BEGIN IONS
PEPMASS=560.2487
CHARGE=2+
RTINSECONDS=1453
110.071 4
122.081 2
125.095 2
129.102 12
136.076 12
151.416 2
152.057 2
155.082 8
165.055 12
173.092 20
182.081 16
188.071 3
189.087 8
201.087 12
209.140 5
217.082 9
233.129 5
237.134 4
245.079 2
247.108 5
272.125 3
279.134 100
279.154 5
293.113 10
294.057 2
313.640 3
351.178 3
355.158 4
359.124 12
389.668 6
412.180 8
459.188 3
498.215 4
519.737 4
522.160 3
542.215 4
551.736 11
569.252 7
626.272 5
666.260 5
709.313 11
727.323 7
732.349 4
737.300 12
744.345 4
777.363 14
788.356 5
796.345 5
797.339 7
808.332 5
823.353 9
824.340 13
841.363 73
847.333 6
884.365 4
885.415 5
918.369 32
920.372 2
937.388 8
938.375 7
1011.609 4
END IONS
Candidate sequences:
1) HVNM[Oxidation]AGTNPY: 0.99
Modifications: oxidation on M4; Theoretical neutral mass: 1118.4815 Da; Cleavages seen: 8 of 9; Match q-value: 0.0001
Peaks accounted for: {"110.071": "immonium H", "136.076": "immonium Y", "182.081": "y1", "209.140": "a2", "237.134": "b2", "279.134": "y2", "313.640": "b6^2", "351.178": "b3", "355.158": "b7-H2O^2", "412.180": "b8-H2O^2", "498.215": "b4", "551.736": "parent-NH3^2", "569.252": "b5", "626.272": "b6", "709.313": "b7-H2O", "727.323": "b7", "777.363": "b8-CH4SO", "823.353": "b8-H2O", "824.340": "b8-NH3", "841.363": "b8"}

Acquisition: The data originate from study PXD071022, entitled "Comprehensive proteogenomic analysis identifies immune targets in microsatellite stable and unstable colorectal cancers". The sample was prepared from Homo sapiens. The sample: material: primary tumor tissue (sigmoid colon); clinical group: colon adenocarcinoma; extract: HLA class I peptides (W6/32 immunoprecipitation). No digest: the peptides were measured without adding a protease. Acquired on Orbitrap Ascend.